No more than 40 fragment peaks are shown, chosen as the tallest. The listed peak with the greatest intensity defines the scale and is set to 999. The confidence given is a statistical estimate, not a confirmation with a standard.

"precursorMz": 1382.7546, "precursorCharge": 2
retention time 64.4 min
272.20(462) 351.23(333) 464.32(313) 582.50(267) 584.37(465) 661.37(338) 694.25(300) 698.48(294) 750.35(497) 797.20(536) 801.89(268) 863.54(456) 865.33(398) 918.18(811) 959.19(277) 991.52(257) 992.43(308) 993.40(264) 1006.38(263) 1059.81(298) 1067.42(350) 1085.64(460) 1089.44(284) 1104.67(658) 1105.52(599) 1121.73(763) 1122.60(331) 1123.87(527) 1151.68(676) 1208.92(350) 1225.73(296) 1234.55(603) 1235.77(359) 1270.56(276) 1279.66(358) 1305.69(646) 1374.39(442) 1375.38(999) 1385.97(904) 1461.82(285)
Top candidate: HAAALSQALQLEAPELPVQVNPSKPR (highly likely, 90%)
Modified residues: none | Intensity explained: 29% | Cleavages seen: 10 of 25 | Protein: Selenoprotein H (Selenoh, Q3UQA7) | Species: Mus musculus | Order not fixed by the main ion series: H1-A4, S6-A8, E12-L16, P17-V20, P22-K24, P25-R26
Peak labels:
y2 +PR 272.20
y5 +PSK 584.37
y6 +N 698.48
y10 1121.73
b4 351.23
b5 +L 464.32
b8 +SQA 750.35
b9 +L 863.54
b10 +Q 991.52
b11 +L 1104.67
b7-H2O 661.37
y10 isotope 1122.60

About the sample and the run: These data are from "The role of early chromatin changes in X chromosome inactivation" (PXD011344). Source species: Mus musculus. The protease used was trypsin. Mass spectrometer Orbitrap Fusion, fragmentation HCD. MS2 resolution: low (0.5 m/z tolerance).